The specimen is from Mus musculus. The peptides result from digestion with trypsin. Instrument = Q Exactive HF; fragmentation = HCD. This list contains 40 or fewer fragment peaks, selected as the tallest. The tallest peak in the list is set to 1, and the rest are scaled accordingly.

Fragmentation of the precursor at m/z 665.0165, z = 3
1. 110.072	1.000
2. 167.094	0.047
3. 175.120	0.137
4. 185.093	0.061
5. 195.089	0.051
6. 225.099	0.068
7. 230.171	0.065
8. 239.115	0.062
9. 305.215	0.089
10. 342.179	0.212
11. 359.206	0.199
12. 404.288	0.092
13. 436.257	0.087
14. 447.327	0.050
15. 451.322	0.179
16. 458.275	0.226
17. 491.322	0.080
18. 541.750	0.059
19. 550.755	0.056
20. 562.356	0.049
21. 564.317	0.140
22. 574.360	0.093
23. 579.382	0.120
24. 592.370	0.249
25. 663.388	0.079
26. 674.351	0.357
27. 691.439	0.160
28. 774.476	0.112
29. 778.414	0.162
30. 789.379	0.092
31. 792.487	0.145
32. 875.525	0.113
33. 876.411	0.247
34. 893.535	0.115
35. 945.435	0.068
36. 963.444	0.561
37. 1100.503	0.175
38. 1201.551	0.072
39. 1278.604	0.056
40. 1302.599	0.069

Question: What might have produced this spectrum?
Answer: (+304.21)-VSTVTTHSSDSEVPSR
Chance of being right: 99%

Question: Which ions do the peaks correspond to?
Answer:
| m/z | ion |
|---|---|
| 110.072 | Imm-H |
| 175.120 | y1 |
| 185.093 | int. PS |
| 225.099 | int. HS |
| 239.115 | int. TH |
| 305.215 | tag ion |
| 342.179 | y3-NH3 |
| 359.206 | y3 |
| 404.288 | b1 |
| 458.275 | y4 |
| 491.322 | b2 |
| 541.750 | y10-H2O++ |
| 550.755 | y10++ |
| 574.360 | b3-H2O |
| 592.370 | b3 |
| 674.351 | y6 |
| 691.439 | b4 |
| 774.476 | b5-H2O |
| 789.379 | y7 |
| 792.487 | b5 |
| 875.525 | b6-H2O |
| 876.411 | y8 |
| 893.535 | b6 |
| 945.435 | y9-H2O |
| 963.444 | y9 |
| 1100.503 | y10 |
| 1201.551 | y11 |
| 1302.599 | y12 |

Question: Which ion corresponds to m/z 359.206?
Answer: m/z 359.206 is identified as y3, representing the last 3 residues (PSR), charge 1+.

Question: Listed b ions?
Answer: b1, b2, b3, b4, b5 and b6.